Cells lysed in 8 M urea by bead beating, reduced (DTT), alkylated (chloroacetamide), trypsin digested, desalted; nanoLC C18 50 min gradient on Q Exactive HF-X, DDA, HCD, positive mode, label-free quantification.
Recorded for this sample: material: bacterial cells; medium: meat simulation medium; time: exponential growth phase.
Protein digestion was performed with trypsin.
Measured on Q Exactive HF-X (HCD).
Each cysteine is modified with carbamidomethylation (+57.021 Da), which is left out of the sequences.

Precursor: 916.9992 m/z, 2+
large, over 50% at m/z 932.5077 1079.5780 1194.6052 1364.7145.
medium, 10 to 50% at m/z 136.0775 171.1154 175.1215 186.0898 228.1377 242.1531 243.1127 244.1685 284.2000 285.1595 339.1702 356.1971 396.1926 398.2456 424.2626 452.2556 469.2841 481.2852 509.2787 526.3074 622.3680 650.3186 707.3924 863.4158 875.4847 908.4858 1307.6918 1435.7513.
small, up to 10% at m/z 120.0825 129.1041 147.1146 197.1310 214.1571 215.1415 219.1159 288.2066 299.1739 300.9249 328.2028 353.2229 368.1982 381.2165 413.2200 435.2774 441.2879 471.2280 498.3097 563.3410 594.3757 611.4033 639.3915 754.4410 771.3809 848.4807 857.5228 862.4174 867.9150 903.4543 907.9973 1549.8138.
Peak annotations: {"y1 +R": 175.12, "y2 +L": 288.21, "y3 +F": 435.28, "y4 +Q": 563.34, "y6 +GS": 707.39, "y8 +PA": 875.48, "y9 +G": 932.51, "y10 +F": 1079.58, "y11 +D": 1194.61, "y12 +I": 1307.69, "y13 +G": 1364.71, "y14 +A": 1435.75, "b2 +IG": 171.12, "b3 +L": 284.20, "b4 +N": 398.25, "b5 +A": 469.28, "b6 +G": 526.31, "b7 +I": 639.39, "b4-NH3": 381.22, "b5-NH3": 452.26, "b6-NH3": 509.28, "b7-NH3": 622.37, "a5": 441.29, "a6": 498.31, "prec-H2O^2": 908.00, "prec-NH3^2": 908.49, "NA internal": 186.09, "LN internal": 228.14, "AGI internal": 242.15, "NAG internal": 243.11, "GLN internal": 285.16, "LNA internal": 299.17, "GLNA internal": 356.20, "F immonium": 120.08}
Best candidate: IGLNAGIDFGPAGSQFLR (0.99)
Elemental formula: C83H129N23O24 | Calculated mass: 1831.9581 Da | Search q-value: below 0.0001 | Stretches of unproven order: I1-G2, P11-A12, G13-S14